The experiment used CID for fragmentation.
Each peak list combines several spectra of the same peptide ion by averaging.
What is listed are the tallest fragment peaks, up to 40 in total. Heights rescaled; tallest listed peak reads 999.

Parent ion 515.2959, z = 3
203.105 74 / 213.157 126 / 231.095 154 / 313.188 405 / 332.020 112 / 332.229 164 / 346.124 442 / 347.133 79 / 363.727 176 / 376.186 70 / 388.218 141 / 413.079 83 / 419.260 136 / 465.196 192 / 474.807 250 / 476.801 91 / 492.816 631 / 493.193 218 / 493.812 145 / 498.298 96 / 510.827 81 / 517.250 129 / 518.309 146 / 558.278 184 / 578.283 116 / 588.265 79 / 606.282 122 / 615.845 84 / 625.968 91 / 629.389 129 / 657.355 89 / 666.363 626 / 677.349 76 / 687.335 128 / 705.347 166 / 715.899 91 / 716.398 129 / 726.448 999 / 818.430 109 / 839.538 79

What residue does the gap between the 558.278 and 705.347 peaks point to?
Gap of 147.069 observed, consistent with residue mass 147.068 for phenylalanine (F).

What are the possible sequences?
IVTEDFLPLPSKGK, 99%

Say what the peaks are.
203.11 -> internal-TE-CO | 213.16 -> b_2 | 231.10 -> internal-TE | 313.19 -> internal-PSK | 332.23 -> y_3 | 346.12 -> internal-TED | 347.13 -> internal-TED isotope | 363.73 -> y_7++ | 376.19 -> internal-DFL | 419.26 -> y_4 | 493.19 -> internal-TEDF | 493.81 -> y_9++ | 498.30 -> y_5-H2O | 558.28 -> b_5 | 615.85 -> y_11++ | 629.39 -> y_6 | 657.36 -> y_12-H2O++ | 666.36 -> y_12++ | 677.35 -> a_6 | 687.34 -> b_6-H2O | 705.35 -> b_6 | 715.90 -> y_13++ | 716.40 -> y_13++ isotope | 726.45 -> y_7 | 818.43 -> b_7 | 839.54 -> y_8

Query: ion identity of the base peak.
Ion y_7 is the peak at m/z 726.448: the last 7 residues (PLPSKGK), charge 1+.